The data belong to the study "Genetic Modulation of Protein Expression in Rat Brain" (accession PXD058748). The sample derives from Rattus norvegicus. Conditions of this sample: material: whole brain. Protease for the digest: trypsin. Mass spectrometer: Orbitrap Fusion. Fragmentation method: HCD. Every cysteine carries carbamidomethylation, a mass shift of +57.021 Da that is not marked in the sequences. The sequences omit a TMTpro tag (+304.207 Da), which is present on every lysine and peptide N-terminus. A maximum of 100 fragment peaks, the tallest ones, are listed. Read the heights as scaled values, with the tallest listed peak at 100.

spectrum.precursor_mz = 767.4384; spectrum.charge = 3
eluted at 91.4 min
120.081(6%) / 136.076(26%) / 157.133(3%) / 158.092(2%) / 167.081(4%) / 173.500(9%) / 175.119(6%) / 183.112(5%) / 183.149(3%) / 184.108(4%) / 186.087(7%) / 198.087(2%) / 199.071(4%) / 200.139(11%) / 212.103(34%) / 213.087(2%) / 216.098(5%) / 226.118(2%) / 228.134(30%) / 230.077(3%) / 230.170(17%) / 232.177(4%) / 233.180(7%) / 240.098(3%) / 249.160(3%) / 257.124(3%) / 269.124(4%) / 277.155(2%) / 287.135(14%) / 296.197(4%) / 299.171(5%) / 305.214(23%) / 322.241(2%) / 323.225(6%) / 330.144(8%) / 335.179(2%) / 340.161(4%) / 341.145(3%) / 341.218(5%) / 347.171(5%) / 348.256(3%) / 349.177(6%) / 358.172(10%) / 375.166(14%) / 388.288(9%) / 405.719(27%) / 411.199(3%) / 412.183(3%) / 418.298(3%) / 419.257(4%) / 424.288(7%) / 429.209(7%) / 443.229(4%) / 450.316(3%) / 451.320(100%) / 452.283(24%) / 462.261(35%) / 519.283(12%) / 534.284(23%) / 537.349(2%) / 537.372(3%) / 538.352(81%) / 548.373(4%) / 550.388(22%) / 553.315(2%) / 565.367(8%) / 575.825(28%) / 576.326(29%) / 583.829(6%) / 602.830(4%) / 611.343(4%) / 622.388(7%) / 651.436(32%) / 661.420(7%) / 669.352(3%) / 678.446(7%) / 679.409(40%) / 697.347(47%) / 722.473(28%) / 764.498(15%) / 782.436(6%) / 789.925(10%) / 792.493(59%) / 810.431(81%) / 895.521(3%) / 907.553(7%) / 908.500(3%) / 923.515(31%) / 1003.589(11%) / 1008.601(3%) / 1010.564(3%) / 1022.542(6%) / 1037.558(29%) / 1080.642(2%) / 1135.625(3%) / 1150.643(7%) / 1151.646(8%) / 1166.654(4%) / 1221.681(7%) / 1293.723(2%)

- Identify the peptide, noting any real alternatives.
  NDYLLNLAATNAAISK
Estimated probability: 99%

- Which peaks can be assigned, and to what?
  - Imm-Y, 136.076
- int. NA-CO, 158.092
- int. NA, 186.087
- int. TN-H2O, 198.087
- int. LN-CO, 200.139
- int. TN, 216.098
- int. LN, 228.134
- int. YL-CO, 249.160
- int. NAA, 257.124
- int. ATN-H2O, 269.124
- int. YL, 277.155
- int. ATN, 287.135
- int. NLA, 299.171
- cleaved tag, 305.214
- int. LLN, 341.218
- int. AATN, 358.172
- b1, 419.257
- y1, 451.320
- b2, 534.284
- y2, 538.352
- y3, 651.436
- a3, 669.352
- b3, 697.347
- y4, 722.473
- a4, 782.436
- b4, 810.431
- a5, 895.521
- y6, 907.553
- b5, 923.515
- y7, 1008.601
- b6, 1037.558
- b7, 1150.643
- b7 M+1, 1151.646
- b8, 1221.681

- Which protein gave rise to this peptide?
  SLIT-ROBO Rho GTPase activating protein 3 (Srgap3, A0A8I6GHT9), residues 241 to 256.

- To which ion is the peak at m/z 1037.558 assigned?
  m/z: 1037.558 | Ion: b6 | Description: the first 6 residues (NDYLLN), charge 1+

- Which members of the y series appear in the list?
  y1, y2, y3, y4, y6 and y7.

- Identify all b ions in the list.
  b1, b2, b3, b4, b5, b6, b7 and b8.